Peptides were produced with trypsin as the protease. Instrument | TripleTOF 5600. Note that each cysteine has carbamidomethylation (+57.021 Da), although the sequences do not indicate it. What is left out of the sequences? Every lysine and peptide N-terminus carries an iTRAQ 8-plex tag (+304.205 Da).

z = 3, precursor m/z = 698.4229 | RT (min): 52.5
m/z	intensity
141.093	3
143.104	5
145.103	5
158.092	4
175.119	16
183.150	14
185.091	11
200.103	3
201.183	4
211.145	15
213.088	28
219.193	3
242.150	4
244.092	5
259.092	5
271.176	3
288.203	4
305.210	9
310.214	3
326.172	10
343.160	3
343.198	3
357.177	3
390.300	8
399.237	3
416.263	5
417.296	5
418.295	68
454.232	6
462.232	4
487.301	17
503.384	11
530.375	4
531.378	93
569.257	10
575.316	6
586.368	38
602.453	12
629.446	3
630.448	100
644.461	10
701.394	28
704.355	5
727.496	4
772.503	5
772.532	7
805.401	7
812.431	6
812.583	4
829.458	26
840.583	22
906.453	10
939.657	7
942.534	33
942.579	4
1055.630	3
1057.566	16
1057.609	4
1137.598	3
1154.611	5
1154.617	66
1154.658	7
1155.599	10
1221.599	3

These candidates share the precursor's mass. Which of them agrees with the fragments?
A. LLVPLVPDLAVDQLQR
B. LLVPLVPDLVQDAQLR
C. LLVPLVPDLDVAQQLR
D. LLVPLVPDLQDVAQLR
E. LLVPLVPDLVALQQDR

Choice D, LLVPLVPDLQDVAQLR. Matched b and y ions stand at 12 for A, 14 for B, 13 for C, 16 for D and 11 for E.

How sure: confident, 99%
Marked peaks: 175.119 = y1, 288.203 = y2, 416.263 = y3, 487.301 = y4, 586.368 = y5, 701.394 = y6, 829.458 = y7, 942.534 = y8, 1057.566 = y9, 1154.617 = y10, 418.295 = b1, 531.378 = b2, 630.448 = b3, 727.496 = b4, 840.583 = b5, 939.657 = b6, 158.092 = y1-NH3, 271.176 = y2-NH3, 399.237 = y3-NH3, 812.431 = y7-NH3, 1137.598 = y10-NH3, 390.300 = a1, 503.384 = a2, 602.453 = a3, 183.150 = internal PL-CO, 185.091 = internal PD-CO, 200.103 = internal AQ, 211.145 = internal PL, 213.088 = internal PD, 242.150 = internal LQ, 244.092 = internal QD, 310.214 = internal LVP, 326.172 = internal PDL, 343.160 = internal QDV, 357.177 = internal DLQ, 454.232 = internal PDLQ, 569.257 = internal PDLQD